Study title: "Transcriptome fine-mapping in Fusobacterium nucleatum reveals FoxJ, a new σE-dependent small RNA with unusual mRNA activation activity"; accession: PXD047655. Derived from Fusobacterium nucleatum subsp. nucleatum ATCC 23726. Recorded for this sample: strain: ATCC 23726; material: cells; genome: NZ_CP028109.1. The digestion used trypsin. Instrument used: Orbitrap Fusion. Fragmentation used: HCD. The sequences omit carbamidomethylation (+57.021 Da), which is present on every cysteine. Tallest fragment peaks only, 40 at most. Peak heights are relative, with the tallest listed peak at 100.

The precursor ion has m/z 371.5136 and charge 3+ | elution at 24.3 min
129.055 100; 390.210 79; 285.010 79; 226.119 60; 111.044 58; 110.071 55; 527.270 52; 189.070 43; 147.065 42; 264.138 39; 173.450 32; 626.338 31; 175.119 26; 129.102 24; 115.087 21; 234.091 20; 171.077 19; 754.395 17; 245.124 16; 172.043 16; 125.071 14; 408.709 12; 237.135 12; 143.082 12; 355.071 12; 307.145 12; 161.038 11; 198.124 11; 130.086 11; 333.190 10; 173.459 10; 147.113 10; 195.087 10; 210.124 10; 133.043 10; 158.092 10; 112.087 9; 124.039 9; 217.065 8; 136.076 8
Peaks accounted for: 175.119 -> y1 +R; 333.190 -> y3 +AS; 390.210 -> y4 +G; 527.270 -> y5 +H; 264.138 -> y5(2+); 626.338 -> y6 +V; 754.395 -> y7 +Q; 158.092 -> y1-NH3; 245.124 -> y2-NH3; 133.043 -> a1; 234.091 -> a2; 110.071 -> imm. H; 112.087 -> imm. R-NH3
Rank 1: CTPQVHGASR (very strong, 99%)
PTMs: only the fixed ones
Formula: C44H73N17O15S
Theoretical neutral mass: 1111.5193 Da
Precursor mass error: -0.3 ppm
Explained intensity: 36%
Bonds covered: 6 of 9
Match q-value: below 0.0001
Taxon: Fusobacterium nucleatum
Precursor neutral mass: 1111.519 Da